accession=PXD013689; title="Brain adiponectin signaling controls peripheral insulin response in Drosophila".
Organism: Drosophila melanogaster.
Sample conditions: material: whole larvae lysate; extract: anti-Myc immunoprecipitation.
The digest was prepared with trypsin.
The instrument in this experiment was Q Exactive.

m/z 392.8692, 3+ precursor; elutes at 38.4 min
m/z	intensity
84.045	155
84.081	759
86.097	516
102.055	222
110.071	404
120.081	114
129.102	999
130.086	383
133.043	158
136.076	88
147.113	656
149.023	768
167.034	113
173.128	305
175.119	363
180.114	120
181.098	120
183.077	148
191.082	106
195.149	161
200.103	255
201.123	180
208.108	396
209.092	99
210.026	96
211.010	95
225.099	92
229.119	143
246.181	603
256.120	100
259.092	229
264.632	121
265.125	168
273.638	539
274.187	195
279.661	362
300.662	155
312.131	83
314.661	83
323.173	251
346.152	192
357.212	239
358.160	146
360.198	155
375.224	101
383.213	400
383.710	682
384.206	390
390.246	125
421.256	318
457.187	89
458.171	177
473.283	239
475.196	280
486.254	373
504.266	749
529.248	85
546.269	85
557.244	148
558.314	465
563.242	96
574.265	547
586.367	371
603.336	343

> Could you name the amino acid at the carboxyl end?
K, that is, lysine.

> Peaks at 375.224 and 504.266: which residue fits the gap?
The spacing of 129.042 matches glutamate (E), whose residue mass is 129.043.

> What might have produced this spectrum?
C(cam)GKEVVEEVK
Assignment confidence: 0.99

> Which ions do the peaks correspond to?
- y1-H2O, 129.10
- imm K-NH3, 84.08
- y4, 504.27
- y1, 147.11
- y2, 246.18
- b5, 574.27
- y1-NH3, 130.09
- y4-H2O, 486.25
- y5, 603.34
- b4, 475.20
- y3-H2O, 357.21
- imm E, 102.06
- b3, 346.15
- b4-NH3, 458.17
- a1, 133.04
- imm E-H2O, 84.05
- int. VEE, 358.16
- y3, 375.22
- b4-H2O, 457.19
- a5, 546.27

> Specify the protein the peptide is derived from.
Protein smoothened (smo, P91682), residues 571 to 580.

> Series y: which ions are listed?
y1, y2, y3, y4 and y5.